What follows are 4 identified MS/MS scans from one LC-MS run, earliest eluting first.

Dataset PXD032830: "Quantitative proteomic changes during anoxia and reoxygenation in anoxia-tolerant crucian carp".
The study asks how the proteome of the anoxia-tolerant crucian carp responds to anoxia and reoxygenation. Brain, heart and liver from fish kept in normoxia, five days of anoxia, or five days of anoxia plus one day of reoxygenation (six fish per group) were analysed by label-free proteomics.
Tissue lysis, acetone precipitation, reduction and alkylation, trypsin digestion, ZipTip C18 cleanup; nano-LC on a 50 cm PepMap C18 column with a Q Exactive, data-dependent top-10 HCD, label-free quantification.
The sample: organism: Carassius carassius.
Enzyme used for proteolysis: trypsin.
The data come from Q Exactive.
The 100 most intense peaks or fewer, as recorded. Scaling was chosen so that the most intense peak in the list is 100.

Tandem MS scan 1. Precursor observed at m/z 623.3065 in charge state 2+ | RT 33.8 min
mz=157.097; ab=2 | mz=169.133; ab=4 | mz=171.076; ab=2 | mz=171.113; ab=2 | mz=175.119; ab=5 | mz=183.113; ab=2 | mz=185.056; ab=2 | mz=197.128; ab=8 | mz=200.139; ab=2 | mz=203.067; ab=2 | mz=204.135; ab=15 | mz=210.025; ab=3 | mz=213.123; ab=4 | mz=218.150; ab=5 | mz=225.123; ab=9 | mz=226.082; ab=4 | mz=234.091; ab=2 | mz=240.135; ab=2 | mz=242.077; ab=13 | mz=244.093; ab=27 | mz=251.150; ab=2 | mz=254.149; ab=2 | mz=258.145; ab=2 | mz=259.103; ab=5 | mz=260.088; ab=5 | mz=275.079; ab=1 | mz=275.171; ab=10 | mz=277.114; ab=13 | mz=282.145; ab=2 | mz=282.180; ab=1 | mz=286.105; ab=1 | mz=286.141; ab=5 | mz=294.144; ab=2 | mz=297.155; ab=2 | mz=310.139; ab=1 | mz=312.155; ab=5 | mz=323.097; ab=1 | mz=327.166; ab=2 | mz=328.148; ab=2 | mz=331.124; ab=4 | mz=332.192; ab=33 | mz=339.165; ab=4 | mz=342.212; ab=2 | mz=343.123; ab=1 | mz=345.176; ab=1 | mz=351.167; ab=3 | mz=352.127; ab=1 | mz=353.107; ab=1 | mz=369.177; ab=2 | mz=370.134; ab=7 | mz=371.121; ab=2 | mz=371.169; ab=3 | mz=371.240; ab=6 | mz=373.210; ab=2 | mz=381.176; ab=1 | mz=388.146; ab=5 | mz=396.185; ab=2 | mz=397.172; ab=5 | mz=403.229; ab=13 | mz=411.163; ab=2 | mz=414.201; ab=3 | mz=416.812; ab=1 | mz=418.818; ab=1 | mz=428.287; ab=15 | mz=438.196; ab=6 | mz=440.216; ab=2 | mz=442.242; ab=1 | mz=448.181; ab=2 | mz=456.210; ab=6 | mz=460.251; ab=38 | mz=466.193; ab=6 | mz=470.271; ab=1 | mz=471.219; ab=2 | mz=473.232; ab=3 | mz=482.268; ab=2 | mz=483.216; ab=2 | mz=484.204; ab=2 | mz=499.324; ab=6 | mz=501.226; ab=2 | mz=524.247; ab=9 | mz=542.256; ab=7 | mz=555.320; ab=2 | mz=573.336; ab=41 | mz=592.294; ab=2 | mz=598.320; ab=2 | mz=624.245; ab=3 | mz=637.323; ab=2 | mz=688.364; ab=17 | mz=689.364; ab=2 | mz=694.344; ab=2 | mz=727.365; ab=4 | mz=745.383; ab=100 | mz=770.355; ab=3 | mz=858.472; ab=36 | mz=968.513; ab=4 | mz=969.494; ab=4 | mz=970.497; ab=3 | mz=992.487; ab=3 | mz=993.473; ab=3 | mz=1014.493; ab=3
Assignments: int LG (171.113), int SD-H2O (185.056), int SD (203.067), y_2+ (204.135), b_3-H2O+ (242.077), int DQ (244.093), y_3-NH3+ (258.145), b_3+ (260.088), y_3+ (275.171), int LGD (286.141), int SDQ (331.124), y_4+ (332.192), b_4-H2O+ (370.134), b_4-NH3+ (371.121), b_4+ (388.146), y_5+ (403.229), int DQLG (414.201), y_6+ (460.251), a_5+ (473.232), b_5-H2O+ (483.216), b_5-NH3+ (484.204), b_5+ (501.226), y_7+ (573.336), y_8+ (688.364), y_8+ 13C (689.364), y_9-H2O+ (727.365), y_9+ (745.383), y_10+ (858.472), y_11-H2O+ (968.513), y_11-NH3+ (969.494), y_11-NH3+ 13C (970.497)
Rank 1: GSDQLGDLGAGAGK (confidence 99%)
PTMs: none
Molecular formula: C50H84N16O21
Monoisotopic mass: 1244.5997 Da
Precursor error: -1.0 ppm
Bond coverage: 10 of 13
Specificity: one end was not made by the enzyme

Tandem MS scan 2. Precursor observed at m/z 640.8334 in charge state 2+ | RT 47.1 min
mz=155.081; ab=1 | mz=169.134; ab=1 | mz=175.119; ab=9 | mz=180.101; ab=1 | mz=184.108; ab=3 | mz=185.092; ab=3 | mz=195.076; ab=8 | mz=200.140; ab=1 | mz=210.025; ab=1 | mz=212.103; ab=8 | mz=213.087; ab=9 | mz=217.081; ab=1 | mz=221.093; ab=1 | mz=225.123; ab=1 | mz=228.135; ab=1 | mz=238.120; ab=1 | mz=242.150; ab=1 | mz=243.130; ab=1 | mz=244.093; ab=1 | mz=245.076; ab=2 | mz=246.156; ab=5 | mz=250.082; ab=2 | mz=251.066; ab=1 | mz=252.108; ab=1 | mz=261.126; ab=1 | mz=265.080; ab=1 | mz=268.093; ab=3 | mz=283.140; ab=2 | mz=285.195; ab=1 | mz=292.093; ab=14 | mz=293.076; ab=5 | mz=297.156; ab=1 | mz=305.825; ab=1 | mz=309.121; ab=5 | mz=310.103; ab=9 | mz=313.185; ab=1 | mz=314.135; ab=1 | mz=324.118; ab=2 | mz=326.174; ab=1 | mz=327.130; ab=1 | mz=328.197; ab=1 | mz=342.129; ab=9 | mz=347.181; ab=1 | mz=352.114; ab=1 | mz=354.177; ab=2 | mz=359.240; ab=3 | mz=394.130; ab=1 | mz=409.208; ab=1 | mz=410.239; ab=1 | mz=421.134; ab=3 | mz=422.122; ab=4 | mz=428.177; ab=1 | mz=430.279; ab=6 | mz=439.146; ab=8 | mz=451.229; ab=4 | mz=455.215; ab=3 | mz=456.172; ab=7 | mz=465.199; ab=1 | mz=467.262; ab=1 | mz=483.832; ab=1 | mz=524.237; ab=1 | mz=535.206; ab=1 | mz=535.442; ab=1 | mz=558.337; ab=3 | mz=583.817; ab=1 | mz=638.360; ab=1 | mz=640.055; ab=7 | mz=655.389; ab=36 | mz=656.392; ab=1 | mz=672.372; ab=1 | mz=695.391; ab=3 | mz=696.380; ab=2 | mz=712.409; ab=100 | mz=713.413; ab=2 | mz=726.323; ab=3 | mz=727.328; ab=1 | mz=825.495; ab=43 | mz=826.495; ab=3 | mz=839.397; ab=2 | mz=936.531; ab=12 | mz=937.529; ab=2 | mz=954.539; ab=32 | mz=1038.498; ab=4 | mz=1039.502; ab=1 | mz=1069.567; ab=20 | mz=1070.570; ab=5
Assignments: int GP (155.081), y_1+ (175.119), a_2+ (184.108), int PD-CO (185.092), b_2-NH3+ (195.076), b_2+ (212.103), int PD (213.087), int DE-CO (217.081), int DE (245.076), y_2+ (246.156), int GPQ (283.140), int PQA (297.156), b_3-H2O+ (309.121), b_3-NH3+ (310.103), int QAL (313.185), int PDE-H2O (324.118), b_3+ (327.130), y_6++ (328.197), int PDE (342.129), int GPQA (354.177), y_3+ (359.240), int PQAL (410.239), a_4+ (428.177), y_4+ (430.279), b_4-NH3+ (439.146), int PDEL (455.215), b_4+ (456.172), y_5+ (558.337), y_11++ (583.817), y_6-NH3+ (638.360), y_6+ (655.389), y_6+ 13C (656.392), y_7-NH3+ (695.391), y_7+ (712.409), y_7+ 13C (713.413), y_8+ (825.495), y_8+ 13C (826.495), y_9-H2O+ (936.531), y_9-H2O+ 13C (937.529), y_9+ (954.539), y_10+ (1069.567), y_10+ 13C (1070.570)
Rank 1: NPDELGPQALAR (confidence 99%)
PTMs: none
Molecular formula: C54H89N17O19
Monoisotopic mass: 1279.6521 Da
Precursor error: +0.1 ppm
Bond coverage: 11 of 11
Specificity: one end was not made by the enzyme

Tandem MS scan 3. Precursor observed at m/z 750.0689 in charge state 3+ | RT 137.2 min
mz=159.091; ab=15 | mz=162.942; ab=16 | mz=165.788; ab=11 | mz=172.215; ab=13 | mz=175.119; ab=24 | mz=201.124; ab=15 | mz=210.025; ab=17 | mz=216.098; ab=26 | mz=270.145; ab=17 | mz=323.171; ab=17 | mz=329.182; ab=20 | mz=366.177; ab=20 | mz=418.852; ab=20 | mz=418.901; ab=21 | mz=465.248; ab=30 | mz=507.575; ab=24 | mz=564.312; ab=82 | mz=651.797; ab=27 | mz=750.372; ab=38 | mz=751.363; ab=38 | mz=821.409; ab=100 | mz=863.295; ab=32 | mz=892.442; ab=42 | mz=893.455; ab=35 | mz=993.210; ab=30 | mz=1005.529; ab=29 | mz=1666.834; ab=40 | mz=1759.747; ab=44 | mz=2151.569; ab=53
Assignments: immonium W (159.091), y_1+ (175.119), a_2+ (201.124), b_3+ (366.177), b_4+ (465.248), b_5+ (564.312), y_6+ (821.409), y_7+ (892.442), y_8+ (1005.529)
Rank 1: IDHVVPEPGVSLIAAFNQWR (confidence 90%)
PTMs: none
Molecular formula: C104H158N28O28
Monoisotopic mass: 2247.1800 Da
Precursor error: +2.1 ppm
Bond coverage: 7 of 19
Specificity: one end was not made by the enzyme

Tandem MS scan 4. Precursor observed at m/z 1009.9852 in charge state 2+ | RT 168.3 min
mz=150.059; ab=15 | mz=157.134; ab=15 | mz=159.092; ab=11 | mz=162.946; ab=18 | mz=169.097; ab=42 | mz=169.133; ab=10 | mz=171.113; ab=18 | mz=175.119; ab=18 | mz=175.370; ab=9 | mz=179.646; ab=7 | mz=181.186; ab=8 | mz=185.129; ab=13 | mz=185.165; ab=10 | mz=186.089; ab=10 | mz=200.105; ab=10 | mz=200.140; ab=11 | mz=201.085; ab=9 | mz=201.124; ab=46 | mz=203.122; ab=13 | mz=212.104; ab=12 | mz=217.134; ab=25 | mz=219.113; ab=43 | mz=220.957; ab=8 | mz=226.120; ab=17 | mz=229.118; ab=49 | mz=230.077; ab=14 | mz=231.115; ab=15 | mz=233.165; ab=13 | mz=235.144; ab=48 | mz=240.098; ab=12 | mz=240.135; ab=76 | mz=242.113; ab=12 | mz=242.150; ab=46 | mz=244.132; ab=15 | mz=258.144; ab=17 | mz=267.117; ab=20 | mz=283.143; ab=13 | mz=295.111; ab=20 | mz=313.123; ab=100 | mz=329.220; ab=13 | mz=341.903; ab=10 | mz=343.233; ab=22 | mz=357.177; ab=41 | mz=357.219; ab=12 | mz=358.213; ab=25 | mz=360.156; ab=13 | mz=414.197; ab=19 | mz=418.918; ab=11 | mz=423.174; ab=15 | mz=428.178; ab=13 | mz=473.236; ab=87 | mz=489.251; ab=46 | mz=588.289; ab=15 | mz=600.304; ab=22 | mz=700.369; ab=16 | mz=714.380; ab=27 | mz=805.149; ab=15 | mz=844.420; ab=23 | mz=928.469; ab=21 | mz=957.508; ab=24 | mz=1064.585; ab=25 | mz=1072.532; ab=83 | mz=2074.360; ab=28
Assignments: y_1+ (150.059), b_2-H2O+ (169.097), b_3-H2O+ (240.135), b_3+ (258.144), y_2-H2O+ (295.111), y_2+ (313.123), int DLQ (357.177), int PFI (358.213), int DPF (360.156), int AIND (414.197), int QYM (423.174), b_6+ (600.304), int PFIDLQ (714.380), b_8+ (844.420), b_9+ (957.508), b_10+ (1072.532)
Rank 1: VSAINDPFIDLQYMVYM (confidence 90%)
PTMs: none
Molecular formula: C93H139N19O27S2
Monoisotopic mass: 2017.9529 Da
Precursor error: +1.4 ppm
Bond coverage: 7 of 16
Specificity: one end was not made by the enzyme